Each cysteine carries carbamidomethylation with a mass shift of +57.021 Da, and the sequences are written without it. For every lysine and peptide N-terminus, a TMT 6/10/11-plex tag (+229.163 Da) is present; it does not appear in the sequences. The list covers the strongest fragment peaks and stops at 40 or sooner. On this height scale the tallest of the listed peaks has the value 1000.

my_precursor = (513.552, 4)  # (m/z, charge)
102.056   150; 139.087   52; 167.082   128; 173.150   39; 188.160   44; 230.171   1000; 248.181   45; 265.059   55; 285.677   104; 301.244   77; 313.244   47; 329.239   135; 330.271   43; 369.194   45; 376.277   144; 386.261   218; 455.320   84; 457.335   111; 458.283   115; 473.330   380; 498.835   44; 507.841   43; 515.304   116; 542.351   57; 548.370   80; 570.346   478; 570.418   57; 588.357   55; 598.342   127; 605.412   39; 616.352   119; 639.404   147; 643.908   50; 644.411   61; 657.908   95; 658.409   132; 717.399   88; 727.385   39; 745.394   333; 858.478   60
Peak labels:
ion	m/z
y1	376.277
y2	473.330
y4 2+	369.194
b1	329.239
b2	458.283
b3	515.304
b4	616.352
b5	745.394
b6	858.478
b8 2+	657.908
y2-H2O	455.320
y3-H3PO4	542.351
y4-H3PO4	639.404
y5-H3PO4 2+	498.835
y6-H3PO4 2+	548.370
y6-H2O 2+	588.357
b4-H2O	598.342
b5-H2O	727.385
a1	301.244
a5	717.399
internal PS[+79.9663]	265.059
internal VK	457.335
internal IVK	570.418
Imm-E	102.056
tag ion	230.171
b8 2+ isotope	658.409
Best hit: VEGTEIVKPS[+79.9663]PK
Probability: 0.99
Chemical formula: C81[13C]12H159N17[15N]3O28P
Monoisotopic mass: 2050.1684 Da
Explained intensity: 73%
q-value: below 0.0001
Protein: E3 ubiquitin-protein ligase RBBP6 (Rbbp6, P97868)
Observed mass: 2050.179 Da

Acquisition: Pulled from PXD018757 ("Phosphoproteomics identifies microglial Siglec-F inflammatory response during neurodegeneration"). The sample was prepared from Mus musculus. The sample: method: TMT labelled, phosphopeptide enrichment, LC-MS/MS. The protease here was trypsin. Fragmentation was carried out by HCD.